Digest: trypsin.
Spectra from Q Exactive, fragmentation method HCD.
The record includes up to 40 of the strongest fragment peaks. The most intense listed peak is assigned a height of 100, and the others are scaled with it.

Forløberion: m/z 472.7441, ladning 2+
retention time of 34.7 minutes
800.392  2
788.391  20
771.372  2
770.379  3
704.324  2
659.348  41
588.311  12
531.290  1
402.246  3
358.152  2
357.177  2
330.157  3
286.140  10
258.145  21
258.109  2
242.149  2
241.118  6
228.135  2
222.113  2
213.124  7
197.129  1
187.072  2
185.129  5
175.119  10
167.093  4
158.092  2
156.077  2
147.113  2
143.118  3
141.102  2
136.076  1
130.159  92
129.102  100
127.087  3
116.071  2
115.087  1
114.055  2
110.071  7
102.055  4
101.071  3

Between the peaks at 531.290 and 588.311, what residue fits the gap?
Here the gap is 57.021, a match for glycine (G) with its residue mass of 57.021.

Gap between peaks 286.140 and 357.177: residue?
The gap equals 71.037 and corresponds to alanine (A), which has a residue mass of 71.037.

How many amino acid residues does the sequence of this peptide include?
Peptide length = 8 residues.

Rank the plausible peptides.
1) [Carbamidomethyl]-VEAGEQVR 90%

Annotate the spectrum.
101.071,immonium Q
102.055,immonium E
129.102,a1
158.092,y1-NH3
175.119,y1
187.072,GE internal
228.135,QV internal
258.109,EQ internal
258.145,a2
286.140,b2
357.177,b3
402.246,y3
531.290,y4
588.311,y5
659.348,y6
771.372,y7-NH3
788.391,y7